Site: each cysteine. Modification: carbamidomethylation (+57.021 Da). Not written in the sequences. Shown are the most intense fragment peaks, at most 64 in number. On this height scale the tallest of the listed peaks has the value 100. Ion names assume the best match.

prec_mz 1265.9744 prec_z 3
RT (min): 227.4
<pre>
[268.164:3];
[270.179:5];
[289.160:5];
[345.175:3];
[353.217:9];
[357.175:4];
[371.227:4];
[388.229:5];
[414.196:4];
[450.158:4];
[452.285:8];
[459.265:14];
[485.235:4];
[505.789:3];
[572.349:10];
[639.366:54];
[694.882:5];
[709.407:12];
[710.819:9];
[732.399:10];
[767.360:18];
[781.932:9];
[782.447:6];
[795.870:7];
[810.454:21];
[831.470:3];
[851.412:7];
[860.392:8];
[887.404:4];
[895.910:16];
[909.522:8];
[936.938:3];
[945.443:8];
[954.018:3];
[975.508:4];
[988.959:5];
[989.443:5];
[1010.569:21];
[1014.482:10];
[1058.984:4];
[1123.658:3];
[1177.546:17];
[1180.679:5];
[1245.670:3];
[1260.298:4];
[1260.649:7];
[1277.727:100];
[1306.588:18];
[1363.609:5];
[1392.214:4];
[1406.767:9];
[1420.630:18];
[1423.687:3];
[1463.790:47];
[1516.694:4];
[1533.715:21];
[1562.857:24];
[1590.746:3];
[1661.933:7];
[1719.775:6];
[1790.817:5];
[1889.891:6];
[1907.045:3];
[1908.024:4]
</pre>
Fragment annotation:
y2 +NR 289.160
y3 +V 388.229
y4 +A 459.265
y5 +L 572.349
y6 +H 709.407
y7 +T 810.454
y8 +V 909.522
y9 +T 1010.569
y9(2+) 505.789
y10 +I 1123.658
y11 +G 1180.679
y12 +P 1277.727
y12(2+) 639.366
y13 +E 1406.767
y14 +G 1463.790
y14(2+) 732.399
y15 +V 1562.857
y15(2+) 781.932
y16 +V 1661.933
y16(2+) 831.470
y19(2+) +SSA 954.018
y26(2+) 1245.670
b2 +[+43.0058]-IL 270.179
b3 +T 371.227
b8 1014.482
b9 +Y 1177.546
b10 +E 1306.588
b11 +G 1363.609
b12 +G 1420.630
b12(2+) 710.819
b13 +I 1533.715
b13(2+) 767.360
b14 +G 1590.746
b14(2+) 795.870
b15 +E 1719.775
b15(2+) 860.392
b16 +A 1790.817
b16(2+) 895.910
b17 +V 1889.891
b17(2+) 945.443
b18(2+) +S 988.959
y13-18(2+) 694.882
b3-18 353.217
b4-18 452.285
b20-18(2+) 1058.984
prec-17(3+) 1260.298
PGI internal 268.164
AVSS internal 345.175
EGGI internal 357.175
Matches: {"[+43.0058]-ILTVEDHYYEGGIGEAVSSAVVGEPGITVTHLAVNR": "99%"}
Mods: carbamylation on the N-terminus
Chemical formula: C167H263N45O56
Monoisotopic mass: 3794.9115 Da
Error: -2.7 ppm
Intensity explained: 90%
Bonds covered: 28 of 35
Organism: Homo sapiens

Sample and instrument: This sample is of Homo sapiens origin. Sample details: material: glioblastoma cell line cells. The technique used to fragment the peptides was HCD.